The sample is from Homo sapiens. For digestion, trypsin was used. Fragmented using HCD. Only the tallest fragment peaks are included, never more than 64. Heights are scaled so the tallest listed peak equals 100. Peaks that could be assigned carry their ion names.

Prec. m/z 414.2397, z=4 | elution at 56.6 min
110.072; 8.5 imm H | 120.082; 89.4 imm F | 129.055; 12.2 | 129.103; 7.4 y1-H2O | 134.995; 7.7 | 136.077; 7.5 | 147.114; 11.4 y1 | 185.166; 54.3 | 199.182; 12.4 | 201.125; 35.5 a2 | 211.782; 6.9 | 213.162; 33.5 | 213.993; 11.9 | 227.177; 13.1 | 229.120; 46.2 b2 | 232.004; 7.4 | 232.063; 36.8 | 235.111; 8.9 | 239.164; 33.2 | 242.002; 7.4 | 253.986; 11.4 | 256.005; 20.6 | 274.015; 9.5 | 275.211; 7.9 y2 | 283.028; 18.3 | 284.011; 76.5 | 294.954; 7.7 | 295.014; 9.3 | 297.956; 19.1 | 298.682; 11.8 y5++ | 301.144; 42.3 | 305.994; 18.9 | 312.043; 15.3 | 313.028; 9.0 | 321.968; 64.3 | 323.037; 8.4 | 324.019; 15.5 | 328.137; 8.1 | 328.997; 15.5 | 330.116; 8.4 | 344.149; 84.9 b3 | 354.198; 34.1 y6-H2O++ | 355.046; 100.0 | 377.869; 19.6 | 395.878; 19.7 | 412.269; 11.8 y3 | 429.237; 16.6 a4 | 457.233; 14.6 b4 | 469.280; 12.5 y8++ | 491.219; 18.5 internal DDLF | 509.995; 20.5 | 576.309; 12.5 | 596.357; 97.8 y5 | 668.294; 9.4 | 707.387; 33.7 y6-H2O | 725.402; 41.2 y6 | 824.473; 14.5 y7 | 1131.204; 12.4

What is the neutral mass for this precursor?
A neutral mass of 1652.930 Da follows from (m/z − 1.00728) × 4.

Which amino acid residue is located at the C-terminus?
Lysine, symbol K.

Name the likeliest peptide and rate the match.
LDDLFILVEPSHKK
How sure: very high, 99%

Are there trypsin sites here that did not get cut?
The sequence shows 1: after K13.

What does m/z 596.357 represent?
m/z 596.357 represents y5, namely the last 5 residues (PSHKK), charge 1+.